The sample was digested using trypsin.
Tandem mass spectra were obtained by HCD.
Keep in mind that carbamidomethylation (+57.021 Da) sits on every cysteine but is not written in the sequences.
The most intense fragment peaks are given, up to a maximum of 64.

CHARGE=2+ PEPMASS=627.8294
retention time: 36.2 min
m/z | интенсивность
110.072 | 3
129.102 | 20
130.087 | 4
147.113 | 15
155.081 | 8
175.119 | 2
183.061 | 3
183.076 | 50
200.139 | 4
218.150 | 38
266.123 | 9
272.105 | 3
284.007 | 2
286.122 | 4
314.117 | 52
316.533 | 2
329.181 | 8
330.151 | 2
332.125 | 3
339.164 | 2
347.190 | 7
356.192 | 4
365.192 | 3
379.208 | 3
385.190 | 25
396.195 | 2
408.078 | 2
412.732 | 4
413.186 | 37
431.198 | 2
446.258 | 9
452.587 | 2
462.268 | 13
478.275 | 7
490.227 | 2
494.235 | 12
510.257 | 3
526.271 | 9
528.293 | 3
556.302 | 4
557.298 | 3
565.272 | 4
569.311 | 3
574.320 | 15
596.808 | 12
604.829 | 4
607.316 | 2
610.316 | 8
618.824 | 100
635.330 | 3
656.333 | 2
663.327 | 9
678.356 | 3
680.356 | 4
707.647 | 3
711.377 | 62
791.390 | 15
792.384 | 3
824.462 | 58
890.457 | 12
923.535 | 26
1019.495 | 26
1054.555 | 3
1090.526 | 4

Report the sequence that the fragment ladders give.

Precursor m/z 627.8294, charge 2+, neutral mass 1253.644 Da.

The y series is read from the C-terminus and starts from water plus a proton (19.018):
y1 147.113: +128.095 = K
y2 218.150: +71.037 = A
y3 347.190: +129.040 = E
y4 446.258: +99.068 = V
y5 574.320: +128.062 = Q
y6 711.377: +137.057 = H
y7 824.462: +113.085 = L/I
y8 923.535: +99.073 = V
Beyond the last y ion, up to the whole peptide (MH+): 331.12 = an unassigned stretch

b ladder as read from the N-terminus, with a proton (1.007) as the base:
b(n) 332.125: +331.118 = an unassigned stretch
b(n) 431.198: +99.073 = V

Result: <331.118>VLHQVEAK, incomplete where a mass is shown. I and L are not distinguished.

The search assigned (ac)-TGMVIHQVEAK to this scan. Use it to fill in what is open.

The gap of 331.118 is (ac)-TGM, calculated 331.120.
The whole peptide comes to 1253.644 Da, against 1253.644 measured.

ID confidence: secure
Labelled peaks: 147.113 = y1, 218.150 = y2, 347.190 = y3, 446.258 = y4, 574.320 = y5, 711.377 = y6, 356.192 = y6^2, 824.462 = y7, 412.732 = y7^2, 923.535 = y8, 462.268 = y8^2, 1054.555 = y9, 556.302 = y10^2, 332.125 = b3, 431.198 = b4, 129.102 = y1-H2O, 130.087 = y1-NH3, 200.139 = y2-H2O, 329.181 = y3-H2O, 557.298 = y5-NH3, 183.076 = b2-H2O, 314.117 = b3-H2O, 413.186 = b4-H2O, 526.271 = b5-H2O, 663.327 = b6-H2O, 791.390 = b7-H2O, 792.384 = b7-NH3, 396.195 = b7-H2O^2, 890.457 = b8-H2O, 1019.495 = b9-H2O, 510.257 = b9-H2O^2, 1090.526 = b10-H2O, 618.824 = precursor-H2O^2, 266.123 = int(HQ), 365.192 = int(HQV), 379.208 = int(IHQ), 478.275 = int(VIHQ), 494.235 = int(HQVE), 110.072 = imm H